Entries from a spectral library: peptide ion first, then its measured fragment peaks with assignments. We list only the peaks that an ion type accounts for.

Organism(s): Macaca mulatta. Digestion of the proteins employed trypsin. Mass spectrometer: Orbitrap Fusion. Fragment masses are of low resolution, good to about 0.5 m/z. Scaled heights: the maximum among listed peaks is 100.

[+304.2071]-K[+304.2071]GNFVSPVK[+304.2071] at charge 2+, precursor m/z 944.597
647.45 | 100 y3
734.47 | 94 y4
1154.73 | 90 b5
1241.70 | 83 b6
1437.84 | 79 b8
451.34 | 58 y1
1151.59 | 42 y8
737.48 | 35 b1
1155.75 | 29 b5 M+1
935.58 | 26 precursor-H2O²⁺
1055.67 | 25 b4
1242.74 | 23 b6 M+1
908.44 | 22 b3
1438.84 | 22 b8 M+1
1223.80 | 20 b6-H2O
735.37 | 17 y4 M+1
648.41 | 16 y3 M+1
Match probability: 0.99

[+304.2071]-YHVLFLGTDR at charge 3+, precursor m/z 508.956
708.35 | 100 y6
482.75 | 79 b5²⁺
352.67 | 71 b3²⁺
821.46 | 70 y7
409.25 | 65 b4²⁺
448.23 | 62 y4
561.26 | 54 y5
605.28 | 47 b2
539.29 | 41 b6²⁺
303.19 | 37 b2²⁺
822.38 | 31 y7 M+1
709.34 | 31 y6 M+1
468.28 | 16 b1
562.31 | 13 y5 M+1
675.82 | 11 b9²⁺
704.45 | 11 b3
567.83 | 10 b7²⁺
606.28 | 10 b2 M+1
449.20 | 10 y4 M+1
502.91 | 9 precursor-H2O³⁺
920.55 | 7 y8
391.22 | 4 y3
Match probability: 0.99